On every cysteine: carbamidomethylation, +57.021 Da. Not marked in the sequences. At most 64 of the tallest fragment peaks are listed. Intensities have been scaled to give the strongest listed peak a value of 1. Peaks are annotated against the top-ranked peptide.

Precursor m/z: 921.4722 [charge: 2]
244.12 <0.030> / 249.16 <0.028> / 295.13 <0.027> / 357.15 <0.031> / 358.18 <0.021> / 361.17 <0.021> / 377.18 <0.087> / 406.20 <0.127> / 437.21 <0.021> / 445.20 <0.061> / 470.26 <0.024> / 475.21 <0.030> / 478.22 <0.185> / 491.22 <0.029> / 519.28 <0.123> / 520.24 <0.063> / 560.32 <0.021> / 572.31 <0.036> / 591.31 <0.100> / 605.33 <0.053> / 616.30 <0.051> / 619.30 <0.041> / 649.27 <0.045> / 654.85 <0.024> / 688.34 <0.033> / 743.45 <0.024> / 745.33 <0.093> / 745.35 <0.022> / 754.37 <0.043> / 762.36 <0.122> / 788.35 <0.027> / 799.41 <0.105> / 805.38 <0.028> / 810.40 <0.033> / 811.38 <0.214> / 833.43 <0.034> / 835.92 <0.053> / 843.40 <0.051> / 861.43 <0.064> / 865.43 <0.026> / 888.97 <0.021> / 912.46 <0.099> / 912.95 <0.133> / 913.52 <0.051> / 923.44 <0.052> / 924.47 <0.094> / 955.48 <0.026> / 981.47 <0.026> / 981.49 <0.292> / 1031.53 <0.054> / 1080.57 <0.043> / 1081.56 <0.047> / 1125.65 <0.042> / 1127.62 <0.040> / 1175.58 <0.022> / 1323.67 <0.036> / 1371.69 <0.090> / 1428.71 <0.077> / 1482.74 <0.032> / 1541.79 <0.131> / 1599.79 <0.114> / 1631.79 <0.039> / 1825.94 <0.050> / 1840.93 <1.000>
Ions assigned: y3 +SDR 377.18, y4 +T 478.22, y5 +L 591.31, y6 +Y 754.37, y7 +G 811.38, y8 +L 924.47, y9 +G 981.49, y10 +V 1080.57, y12 +NE 1323.67, y14 +YL 1599.79, b3 +LEY 406.20, b4 +L 519.28, b6 +NE 762.36, b7 +V 861.43, b9 +GL 1031.53, b5-NH3 616.30, b6-NH3 745.33, a7 833.43, precursor-H2O 2+ 912.46, precursor-NH3 2+ 912.95, EYLN internal 520.24
Leading candidate: LEYLNEVGLGYLTSDR (very likely)
PTMs: none
Elemental formula: C82H128N20O28
Intensity explained: 45%
Bonds covered: 11 of 15
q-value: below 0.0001
Protein match: UvrABC system protein A (Amuc_2176, B2UPV5)
Protein's organism: Akkermansia muciniphila
Neutral mass: 1840.930 Da
Apparently also in the isolation window: GIEIGPVDM[Oxidation]LIDSNVPR (2+, m/z 920.97): b5 470.26, y5 572.31, y12 1371.69, y13 1428.71, y14 1541.79

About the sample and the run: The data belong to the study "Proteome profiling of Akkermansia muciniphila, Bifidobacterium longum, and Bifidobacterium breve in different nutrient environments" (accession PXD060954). Sample organism: Akkermansia muciniphila ATCC BAA-835. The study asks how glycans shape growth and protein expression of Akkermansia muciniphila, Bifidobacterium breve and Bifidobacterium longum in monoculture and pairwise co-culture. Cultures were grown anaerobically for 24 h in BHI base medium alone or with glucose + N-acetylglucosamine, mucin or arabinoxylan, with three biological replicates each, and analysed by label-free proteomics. Conditions of this sample: strain: ATCC BAA-835; treatment: monoculture; medium: BHI base medium; material: cell pellet; time: 24 h. Proteins were subjected to digestion with trypsin. Mass spectrometer used: timsTOF Pro.